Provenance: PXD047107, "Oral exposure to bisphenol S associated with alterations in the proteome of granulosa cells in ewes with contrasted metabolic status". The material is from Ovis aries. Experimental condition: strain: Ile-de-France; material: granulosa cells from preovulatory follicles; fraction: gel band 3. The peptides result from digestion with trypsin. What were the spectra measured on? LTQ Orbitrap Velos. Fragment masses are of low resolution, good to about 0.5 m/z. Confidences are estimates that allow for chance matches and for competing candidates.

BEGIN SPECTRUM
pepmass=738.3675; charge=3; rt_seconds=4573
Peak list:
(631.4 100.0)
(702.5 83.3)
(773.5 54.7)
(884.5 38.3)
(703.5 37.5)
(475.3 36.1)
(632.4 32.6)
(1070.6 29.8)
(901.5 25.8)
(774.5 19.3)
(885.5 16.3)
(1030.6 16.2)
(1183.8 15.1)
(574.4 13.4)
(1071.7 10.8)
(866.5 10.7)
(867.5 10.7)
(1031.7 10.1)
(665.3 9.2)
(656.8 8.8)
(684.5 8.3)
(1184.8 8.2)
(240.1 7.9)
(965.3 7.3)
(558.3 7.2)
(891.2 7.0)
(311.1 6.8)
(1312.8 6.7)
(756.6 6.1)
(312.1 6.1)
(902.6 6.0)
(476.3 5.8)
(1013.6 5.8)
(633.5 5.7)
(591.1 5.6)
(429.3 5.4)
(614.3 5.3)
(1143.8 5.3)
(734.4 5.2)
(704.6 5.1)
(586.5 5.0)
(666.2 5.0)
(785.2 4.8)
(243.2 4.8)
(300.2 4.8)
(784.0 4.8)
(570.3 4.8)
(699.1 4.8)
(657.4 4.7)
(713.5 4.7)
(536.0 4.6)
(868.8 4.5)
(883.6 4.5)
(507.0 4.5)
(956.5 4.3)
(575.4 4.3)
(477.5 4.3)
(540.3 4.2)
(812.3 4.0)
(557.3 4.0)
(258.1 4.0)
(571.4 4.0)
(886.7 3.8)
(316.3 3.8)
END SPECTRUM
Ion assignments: y3 +YHR (475.3); y4 +V (574.4); y5 +G (631.4); y5 2+ (316.3); y6 +A (702.5); y7 +A (773.5); y8 +Q (901.5); y9 +E (1030.6); y10 +L (1143.8); y11 2+ +W (665.3); y15 2+ (891.2); b5 (570.3); b8 +NSI (884.5); b9 +W (1070.6); b9 2+ (536.0); b10 +L (1183.8); b11 +E (1312.8); b11 2+ (656.8); y4-NH3 (557.3); y8-H2O (883.6); y9-NH3 (1013.6); b8-H2O (866.5); b6 or y6-H2O (684.5); y3 isotope (476.3); y4 isotope (575.4); y5 isotope (632.4); y6 isotope (703.5); y7 isotope (774.5); b8 isotope (885.5); y8 isotope (902.6); y9 isotope (1031.7); b9 isotope (1071.7); b10 isotope (1184.8)
Peptide matches:
  N[Deamidated]GIFHNSIWLEQAAGVYHR	90%
Modifications: deamidation on N1
Error: -0.3 ppm
Matched intensity: 80%
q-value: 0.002
Measured neutral mass: 2212.081 Da
Order taken from the database: N1-F4, N6-I8, Y17-R19